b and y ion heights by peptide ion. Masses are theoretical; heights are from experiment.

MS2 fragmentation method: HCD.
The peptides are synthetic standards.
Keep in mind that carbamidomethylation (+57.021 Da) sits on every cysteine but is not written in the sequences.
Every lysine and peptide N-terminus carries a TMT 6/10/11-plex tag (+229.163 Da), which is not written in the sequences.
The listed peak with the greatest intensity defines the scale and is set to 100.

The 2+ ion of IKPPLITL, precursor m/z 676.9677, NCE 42
(132.1019,6)[y1] (233.1496,22)[y2] (343.2543,32)[b1] (447.8125,6)[b4^2] (504.3545,100)[b5^2]
(556.3705,2)[y5] (560.8965,19)[b6^2] (611.4204,4)[b7^2] (653.4232,18)[y6] (700.5121,19)[b2]
(797.5649,1)[b3] (1007.7018,5)[b5] (1010.6812,2)[y7]

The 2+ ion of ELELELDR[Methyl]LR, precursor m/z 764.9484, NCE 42
(175.1190,49)[y1] (288.2030,14)[y2] (359.2128,100)[b1] (458.3198,27)[y3] (472.2969,40)[b2]
(573.3467,20)[y4] (585.8457,5)[y9^2] (601.3395,80)[b3] (621.3506,7)[b8^2] (677.8926,13)[b9^2]
(686.4308,11)[y5] (714.4235,32)[b4] (815.4734,7)[y6] (843.4661,58)[b5] (928.5574,8)[y7]
(956.5502,12)[b6] (1071.5771,23)[b7]

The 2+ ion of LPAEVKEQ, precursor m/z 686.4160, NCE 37
(343.2543,87)[b1] (511.3441,4)[b3] (515.2925,7)[y7^2] (548.8602,7)[b6^2] (613.3815,15)[b7^2]
(633.3769,18)[y3] (640.3867,11)[b4] (732.4453,14)[y4] (739.4551,4)[b5] (861.4879,9)[y5]
(932.5250,6)[y6] (1029.5778,100)[y7]

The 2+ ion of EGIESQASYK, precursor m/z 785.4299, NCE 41
(359.2128,71)[b1] (376.2757,70)[y1] (416.2343,100)[b2] (529.3184,60)[b3] (539.3391,40)[y2]
(626.3711,48)[y3] (658.3609,75)[b4] (697.4082,40)[y4] (745.3929,37)[b5] (825.4668,13)[y5]
(873.4515,48)[b6] (912.4988,27)[y6] (944.4886,32)[b7] (1031.5206,20)[b8] (1041.5414,20)[y7]
(1194.5840,8)[b9] (1211.6470,14)[y9]

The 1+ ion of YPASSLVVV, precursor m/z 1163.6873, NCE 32
(393.2336,100)[b1] (490.2863,8)[b2] (561.3234,23)[b3] (648.3555,28)[b4] (735.3875,55)[b5]
(771.4611,11)[y8] (848.4716,89)[b6] (947.5400,90)[b7] (1046.6084,51)[b8]

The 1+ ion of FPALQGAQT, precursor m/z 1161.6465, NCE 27
(248.1241,2)[y2] (377.2386,55)[b1] (474.2914,5)[b2] (504.2412,6)[y5] (545.3285,31)[b3]
(617.3253,5)[y6] (658.4125,59)[b4] (785.4152,100)[y8] (786.4711,73)[b5] (843.4926,26)[b6]
(914.5297,53)[b7] (1042.5883,68)[b8]

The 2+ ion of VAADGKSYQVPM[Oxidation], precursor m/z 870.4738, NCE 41
(166.0532,26)[y1] (263.1060,81)[y2] (329.2386,54)[b1] (362.1744,4)[y3] (400.2757,34)[b2]
(471.3128,15)[b3] (500.8132,12)[b6^2] (544.3292,25)[b7^2] (586.3398,66)[b4] (625.8609,49)[b8^2]
(643.3613,6)[b5] (689.8902,100)[b9^2] (739.4244,12)[b10^2] (1000.6191,4)[b6] (1087.6511,3)[b7]
(1250.7145,3)[b8] (1378.7731,3)[b9]